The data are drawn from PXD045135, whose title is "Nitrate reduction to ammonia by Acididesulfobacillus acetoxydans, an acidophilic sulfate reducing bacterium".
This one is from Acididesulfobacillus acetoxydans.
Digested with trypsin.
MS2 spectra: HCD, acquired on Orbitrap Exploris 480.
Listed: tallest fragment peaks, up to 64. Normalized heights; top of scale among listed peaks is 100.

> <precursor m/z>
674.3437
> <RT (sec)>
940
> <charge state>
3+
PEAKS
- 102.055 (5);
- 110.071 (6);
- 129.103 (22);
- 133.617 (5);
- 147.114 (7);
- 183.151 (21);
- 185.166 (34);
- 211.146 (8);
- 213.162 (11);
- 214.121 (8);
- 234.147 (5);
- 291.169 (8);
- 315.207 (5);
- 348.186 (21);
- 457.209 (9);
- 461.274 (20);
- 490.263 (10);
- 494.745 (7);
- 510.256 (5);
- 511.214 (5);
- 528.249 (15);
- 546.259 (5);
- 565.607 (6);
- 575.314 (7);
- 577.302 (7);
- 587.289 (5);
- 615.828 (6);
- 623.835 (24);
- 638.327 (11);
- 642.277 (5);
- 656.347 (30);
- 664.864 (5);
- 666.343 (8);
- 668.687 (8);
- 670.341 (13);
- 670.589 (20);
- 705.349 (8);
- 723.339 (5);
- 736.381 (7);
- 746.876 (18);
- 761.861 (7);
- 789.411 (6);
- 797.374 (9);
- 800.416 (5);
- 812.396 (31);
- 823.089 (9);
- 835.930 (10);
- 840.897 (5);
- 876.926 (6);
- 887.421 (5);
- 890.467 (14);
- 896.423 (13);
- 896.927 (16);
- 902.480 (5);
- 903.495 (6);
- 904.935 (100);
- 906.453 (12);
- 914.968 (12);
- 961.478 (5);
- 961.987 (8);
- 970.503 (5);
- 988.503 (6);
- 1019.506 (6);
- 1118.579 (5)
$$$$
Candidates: {"VIGQMMDGYAARQPERAK": "90%"}
Modified residues: none; Elemental formula: C85H141N27O26S2; Calculated mass: 2019.9982 Da; Protein match: Exo-alpha-sialidase (DEACI_2063, A0A8S0Y4R9); Location: 255-272; Species: Acididesulfobacillus acetoxydans
Interpreted peaks: E immonium at 102.06; y1-H2O at 129.10; y1 at 147.11; a2 at 185.17; b2 at 213.16; y11^2 at 623.84; y13^2 at 746.88; y14^2 at 812.40; y16-NH3^2 at 896.42; y16-NH3^2 isotope at 896.93; y16^2 at 904.94; y17^2 at 961.48; y17^2 isotope at 961.99